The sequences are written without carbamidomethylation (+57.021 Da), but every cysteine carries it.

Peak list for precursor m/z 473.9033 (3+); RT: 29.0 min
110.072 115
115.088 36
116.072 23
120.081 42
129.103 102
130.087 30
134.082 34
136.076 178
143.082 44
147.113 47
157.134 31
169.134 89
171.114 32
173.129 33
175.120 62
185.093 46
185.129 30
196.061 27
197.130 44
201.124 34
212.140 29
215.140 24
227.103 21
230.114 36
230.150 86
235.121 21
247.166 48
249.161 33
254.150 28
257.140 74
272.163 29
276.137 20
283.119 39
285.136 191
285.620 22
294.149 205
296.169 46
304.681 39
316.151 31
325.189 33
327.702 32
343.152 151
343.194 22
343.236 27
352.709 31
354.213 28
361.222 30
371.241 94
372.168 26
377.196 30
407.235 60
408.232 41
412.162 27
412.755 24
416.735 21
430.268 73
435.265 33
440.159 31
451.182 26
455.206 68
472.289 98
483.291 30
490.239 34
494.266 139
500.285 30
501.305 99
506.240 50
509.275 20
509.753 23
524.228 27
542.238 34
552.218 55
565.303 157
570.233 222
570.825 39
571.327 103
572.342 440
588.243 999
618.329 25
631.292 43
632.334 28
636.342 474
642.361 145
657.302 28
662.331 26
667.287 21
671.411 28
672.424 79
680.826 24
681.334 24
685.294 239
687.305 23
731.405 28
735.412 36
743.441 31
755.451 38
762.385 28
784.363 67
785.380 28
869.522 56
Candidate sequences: {"HFSTDPVAASIM(ox)K": "99%"}
Modified residues: oxidation on M12 | Calculated mass: 1418.6864 Da | Precursor mass error: +1.2 ppm | Bonds covered: 10 of 12 | Protein: UBX domain-containing protein 6 (UBXN6, Q9BZV1) | Location: 148-160 | Taxon: Homo sapiens
Peak annotations:
110.07: immonium H
115.09: AA-CO internal
120.08: immonium F
129.10: y(1)-H2O
130.09: y(1)-NH3
143.08: AA internal
147.11: y(1)
169.13: PV-CO internal
171.11: VA internal
173.13: SI-CO internal
197.13: PV internal
201.12: SI internal
230.11: AAS internal
230.15: y(2)-CH4SO
254.15: ASI-H2O internal
257.14: a(2)
272.16: ASI internal
276.14: y(2)-H2O
285.14: b(2)
285.62: b(5)-H2O++
294.15: y(2)
343.15: b(6)++
343.24: y(3)-CH4SO
372.17: b(3)
407.24: y(3)
416.74: y(8)++
430.27: y(4)-CH4SO
451.18: FSTD internal
455.21: b(4)-H2O
494.27: y(4)
501.31: y(5)-CH4SO
565.30: y(5)
570.23: b(5)-H2O
572.34: y(6)-CH4SO
588.24: b(5)
618.33: y(6)-H2O
636.34: y(6)
657.30: a(6)
667.29: b(6)-H2O
671.41: y(7)-CH4SO
685.29: b(6)
735.41: y(7)
784.36: b(7)

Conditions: The sample was sourced from Homo sapiens. Fragmented by HCD.